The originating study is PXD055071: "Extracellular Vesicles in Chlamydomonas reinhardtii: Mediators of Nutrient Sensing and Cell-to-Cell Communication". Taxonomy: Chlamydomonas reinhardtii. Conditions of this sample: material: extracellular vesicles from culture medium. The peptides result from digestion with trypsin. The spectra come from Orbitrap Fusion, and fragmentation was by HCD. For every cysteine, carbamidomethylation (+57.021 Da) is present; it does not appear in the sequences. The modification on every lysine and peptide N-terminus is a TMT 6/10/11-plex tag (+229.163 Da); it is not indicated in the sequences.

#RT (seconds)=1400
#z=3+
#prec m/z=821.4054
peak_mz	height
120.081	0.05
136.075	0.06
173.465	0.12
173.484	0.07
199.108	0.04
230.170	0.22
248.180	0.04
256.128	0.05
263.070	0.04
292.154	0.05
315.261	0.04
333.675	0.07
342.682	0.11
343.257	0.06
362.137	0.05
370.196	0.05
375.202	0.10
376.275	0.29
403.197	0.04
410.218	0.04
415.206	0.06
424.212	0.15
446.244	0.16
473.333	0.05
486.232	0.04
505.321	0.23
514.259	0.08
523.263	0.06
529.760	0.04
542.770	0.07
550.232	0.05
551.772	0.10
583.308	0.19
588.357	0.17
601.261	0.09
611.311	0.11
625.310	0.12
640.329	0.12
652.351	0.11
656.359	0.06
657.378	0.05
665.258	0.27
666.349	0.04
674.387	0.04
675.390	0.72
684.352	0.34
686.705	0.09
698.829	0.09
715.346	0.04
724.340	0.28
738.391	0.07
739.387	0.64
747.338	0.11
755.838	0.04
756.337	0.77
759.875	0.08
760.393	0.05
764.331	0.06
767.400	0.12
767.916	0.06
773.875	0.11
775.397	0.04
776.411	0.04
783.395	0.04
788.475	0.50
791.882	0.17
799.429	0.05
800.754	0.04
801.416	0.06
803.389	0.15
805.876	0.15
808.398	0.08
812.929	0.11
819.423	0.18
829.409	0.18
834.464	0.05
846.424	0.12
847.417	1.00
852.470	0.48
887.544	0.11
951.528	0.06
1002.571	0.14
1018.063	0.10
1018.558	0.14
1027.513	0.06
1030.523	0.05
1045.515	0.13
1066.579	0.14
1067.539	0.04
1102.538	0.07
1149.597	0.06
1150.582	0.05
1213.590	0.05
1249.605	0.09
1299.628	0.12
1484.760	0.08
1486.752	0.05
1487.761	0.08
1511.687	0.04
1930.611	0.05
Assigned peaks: immonium F 120.081, immonium Y 136.075, int PT 199.108, whole tag 230.170, int PTG 256.128, int M(+15.99)D 263.070, b3^2 292.154, b4-H2O^2 333.675, b4^2 342.682, int M(+15.99)DV 362.137, y4^2 370.196, y1 376.275, int PTGF 403.197, b5-H2O^2 415.206, b5^2 424.212, b2 446.244, y2 505.321, b7-H2O^2 514.259, b7^2 523.263, b8-H2O^2 542.770, int PTGFM(+15.99) 550.232, b8^2 551.772, b3 583.308, y3-CH4SO 588.357, b9^2 625.310, y3 652.351, a4 656.359, int PTGFM(+15.99)D 665.258, b4-H2O 666.349, y4-CH4SO 675.390, b4 684.352, b10^2 698.829, y4 739.387, b11-H2O^2 747.338, b11^2 756.337, y11^2 759.875, y5-CH4SO 788.475, b12^2 805.876, y12^2 808.398, a5 819.423, b5-H2O 829.409, y5-H2O 834.464, b5 847.417, y5 852.470, y6-CH4SO 887.544, y6 951.528, y7-CH4SO 1002.571, b7-H2O 1027.513, b7 1045.515, y7 1066.579, b8 1102.538, y8-CH4SO 1149.597, y8 1213.590, b9 1249.605, b11 1511.687
Top candidate: TDHTYPTGFM(+15.99)DVISM(+15.99)EK (high)
Molecular formula: C102[13C]8H170N22[15N]2O35S2
Calculated mass: 2461.1911 Da
Precursor error: +1.3 ppm
Share of listed intensity explained: 73%
Backbone bonds with an ion: 15 of 16
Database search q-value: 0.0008
Protein match: 40S ribosomal protein S4 (CHLRE_06g308250v5, A8IMP6)
Taxon: Chlamydomonas reinhardtii
Precursor neutral mass: 2461.194 Da